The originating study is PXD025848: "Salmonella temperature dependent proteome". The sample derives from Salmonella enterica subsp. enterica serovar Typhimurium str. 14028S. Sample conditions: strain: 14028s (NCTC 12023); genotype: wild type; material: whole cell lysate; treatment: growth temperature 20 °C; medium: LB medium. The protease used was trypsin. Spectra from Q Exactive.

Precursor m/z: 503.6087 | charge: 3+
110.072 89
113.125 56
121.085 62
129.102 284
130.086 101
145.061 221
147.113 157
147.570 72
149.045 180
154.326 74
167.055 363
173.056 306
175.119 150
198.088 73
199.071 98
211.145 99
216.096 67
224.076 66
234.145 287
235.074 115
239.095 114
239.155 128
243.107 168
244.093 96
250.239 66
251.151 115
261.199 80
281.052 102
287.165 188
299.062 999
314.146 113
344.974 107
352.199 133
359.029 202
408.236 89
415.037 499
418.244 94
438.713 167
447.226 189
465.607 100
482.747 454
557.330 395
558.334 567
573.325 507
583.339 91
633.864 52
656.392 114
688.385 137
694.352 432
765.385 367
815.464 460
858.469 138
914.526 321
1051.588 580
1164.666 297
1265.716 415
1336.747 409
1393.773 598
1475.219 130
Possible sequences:
  N[Deamidated]GATLHVGGKPLESK (95%)
Formula: C65H109N19O22 | Intensity explained: 49% | Bonds covered: 10 of 14 | Order not shown by the fragments: G8-K10, P11-E13
Interpreted peaks:
110.072 89 Imm-H
113.125 56 n/a
121.085 62 n/a
129.102 284 y1-H2O
130.086 101 y1-NH3
145.061 221 a2
147.113 157 y1
147.570 72 n/a
149.045 180 n/a
154.326 74 n/a
167.055 363 n/a
173.056 306 b2
175.119 150 n/a
198.088 73 n/a
199.071 98 n/a
211.145 99 internal PL
216.096 67 a3
224.076 66 n/a
234.145 287 y2
235.074 115 n/a
239.095 114 n/a
239.155 128 n/a
243.107 168 n/a
244.093 96 b3
250.239 66 n/a
251.151 115 internal LH
261.199 80 n/a
281.052 102 n/a
287.165 188 y5(2+)
299.062 999 n/a
314.146 113 n/a
344.974 107 n/a
352.199 133 internal TLH
359.029 202 n/a
408.236 89 y8(2+)
415.037 499 n/a
418.244 94 n/a
438.713 167 n/a
447.226 189 n/a
465.607 100 n/a
482.747 454 n/a
557.330 395 n/a
558.334 567 n/a
573.325 507 y5
583.339 91 n/a
633.864 52 n/a
656.392 114 n/a
688.385 137 y14-H2O(2+)
694.352 432 b7
765.385 367 n/a
815.464 460 y8
858.469 138 n/a
914.526 321 y9
1051.588 580 y10
1164.666 297 y11
1265.716 415 y12
1336.747 409 y13
1393.773 598 y14
1475.219 130 n/a